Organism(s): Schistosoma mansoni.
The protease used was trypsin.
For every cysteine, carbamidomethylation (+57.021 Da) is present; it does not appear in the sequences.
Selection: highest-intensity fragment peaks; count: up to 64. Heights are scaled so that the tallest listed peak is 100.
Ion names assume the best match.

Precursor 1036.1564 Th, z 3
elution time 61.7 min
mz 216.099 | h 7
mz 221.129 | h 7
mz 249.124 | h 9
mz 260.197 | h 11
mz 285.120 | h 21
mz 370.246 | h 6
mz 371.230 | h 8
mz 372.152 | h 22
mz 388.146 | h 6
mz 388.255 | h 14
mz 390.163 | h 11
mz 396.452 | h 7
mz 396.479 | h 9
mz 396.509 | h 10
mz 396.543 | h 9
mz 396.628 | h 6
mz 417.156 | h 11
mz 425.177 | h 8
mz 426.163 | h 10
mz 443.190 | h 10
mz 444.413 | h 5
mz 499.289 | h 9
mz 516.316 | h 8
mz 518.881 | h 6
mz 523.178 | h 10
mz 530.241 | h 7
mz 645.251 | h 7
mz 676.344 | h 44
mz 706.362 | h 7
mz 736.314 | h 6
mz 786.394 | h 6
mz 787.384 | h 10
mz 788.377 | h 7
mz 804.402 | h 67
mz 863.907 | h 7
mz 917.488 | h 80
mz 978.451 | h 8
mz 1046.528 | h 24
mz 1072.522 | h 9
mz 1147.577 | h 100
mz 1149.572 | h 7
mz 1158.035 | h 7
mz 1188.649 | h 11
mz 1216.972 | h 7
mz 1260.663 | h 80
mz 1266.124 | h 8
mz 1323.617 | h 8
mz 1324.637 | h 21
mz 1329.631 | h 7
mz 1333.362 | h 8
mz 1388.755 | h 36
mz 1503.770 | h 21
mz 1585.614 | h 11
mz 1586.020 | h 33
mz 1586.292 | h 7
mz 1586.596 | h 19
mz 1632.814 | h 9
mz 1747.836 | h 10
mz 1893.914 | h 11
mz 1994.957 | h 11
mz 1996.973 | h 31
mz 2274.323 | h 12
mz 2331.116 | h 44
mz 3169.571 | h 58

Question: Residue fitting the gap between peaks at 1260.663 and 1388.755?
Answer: A gap of 128.092 fits lysine (K), residue mass 128.095.

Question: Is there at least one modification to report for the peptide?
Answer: No, there is none to report.

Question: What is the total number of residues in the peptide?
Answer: Residue count: 27.

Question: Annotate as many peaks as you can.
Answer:
ion	m/z
y2 +LK	260.197
y3 +Q	388.255
y4 +Q	516.316
y5 +C	676.344
y6 +Q	804.402
y7 +I	917.488
y8 +E	1046.528
y9 +T	1147.577
y10 +L	1260.663
y11 +K	1388.755
y12 +D	1503.770
y13 +E	1632.814
y14 +D	1747.836
y19	2331.116
y21++ +SL	1266.124
y22++ +D	1323.617
b4	390.163
y3-H2O	370.246
y3-NH3	371.230
y4-NH3	499.289
y6-NH3	787.384
b3-H2O	285.120
b4-H2O	372.152
b5-H2O	443.190
b7-H2O	645.251
TN internal	216.099
TF-CO internal	221.129
TF internal	249.124
NSAD internal	388.146
QCQ internal	417.156
IQCQ internal	530.241

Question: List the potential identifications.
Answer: STNSADSLSTFTFDEDKLTEIQCQQLK (confidence 0.99)

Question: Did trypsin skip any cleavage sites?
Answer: Yes, 1; the enzyme did not cut after K17.

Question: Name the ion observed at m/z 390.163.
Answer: Assignment for m/z 390.163: b4, i.e. the first 4 residues (STNS), charge 1+.

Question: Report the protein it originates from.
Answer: Putative calcium/calmodulin-dependent protein kinase (A0A3Q0KH15), residues 340 to 366.

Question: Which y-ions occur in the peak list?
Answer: y2, y3, y4, y5, y6, y7, y8, y9, y10, y11, y12, y13, y14, y19, y21 and y22.